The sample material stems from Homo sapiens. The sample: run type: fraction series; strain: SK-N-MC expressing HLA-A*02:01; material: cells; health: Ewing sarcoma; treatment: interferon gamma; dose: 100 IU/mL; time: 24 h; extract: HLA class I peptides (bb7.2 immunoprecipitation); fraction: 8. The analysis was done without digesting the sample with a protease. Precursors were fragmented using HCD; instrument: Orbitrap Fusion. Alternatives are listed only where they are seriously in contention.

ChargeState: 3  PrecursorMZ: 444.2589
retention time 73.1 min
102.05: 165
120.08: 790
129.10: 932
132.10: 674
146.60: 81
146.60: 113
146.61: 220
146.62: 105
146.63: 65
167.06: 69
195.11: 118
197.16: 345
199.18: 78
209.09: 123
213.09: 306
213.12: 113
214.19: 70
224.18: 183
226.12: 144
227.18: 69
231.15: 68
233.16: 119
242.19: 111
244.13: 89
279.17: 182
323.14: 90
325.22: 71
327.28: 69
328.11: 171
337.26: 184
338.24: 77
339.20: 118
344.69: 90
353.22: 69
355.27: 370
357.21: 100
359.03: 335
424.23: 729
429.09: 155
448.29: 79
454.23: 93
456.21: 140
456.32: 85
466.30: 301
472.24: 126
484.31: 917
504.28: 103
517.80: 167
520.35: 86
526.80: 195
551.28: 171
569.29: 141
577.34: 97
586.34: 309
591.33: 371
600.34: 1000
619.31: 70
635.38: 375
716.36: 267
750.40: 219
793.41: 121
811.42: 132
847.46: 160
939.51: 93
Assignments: 132.10 = y1 +I, 279.17 = y2 +F, 520.35 = y4 +KL, 635.38 = y5 +D, 750.40 = y6 +D, 847.46 = y7 +P, 424.23 = y7(2+), 242.19 = b2 +KL, 355.27 = b3 +L, 484.31 = b4 +E, 811.42 = b7 +PDD, 939.51 = b8 +K, 526.80 = b9(2+) +L, 600.34 = b10(2+) +F, 224.18 = b2-H2O, 337.26 = b3-H2O, 338.24 = b3-NH3, 466.30 = b4-H2O, 793.41 = b7-H2O, 517.80 = b9-H2O(2+), 591.33 = b10-H2O(2+), 214.19 = a2, 327.28 = a3, 456.32 = a4, 199.18 = internal LL-CO, 213.09 = internal PD, 227.18 = internal LL, 244.13 = internal DK, 328.11 = internal PDD, 357.21 = internal DKL, 456.21 = internal PDDK, 472.24 = internal DDKL, 504.28 = internal DKLF, 569.29 = internal PDDKL, 716.36 = internal PDDKLF, 102.05 = E immonium, 120.08 = F immonium
Matches:
#1 KLLEPDDKLFI (high, 99%)
Modified residues: none | Formula: C63H103N13O18 | Calculated mass: 1329.7544 Da | Precursor mass error: +0.4 ppm | Share of listed intensity explained: 68% | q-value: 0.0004 | Organism: Homo sapiens | Precursor neutral mass: 1329.755 Da | Stretches of unproven order: K1-L2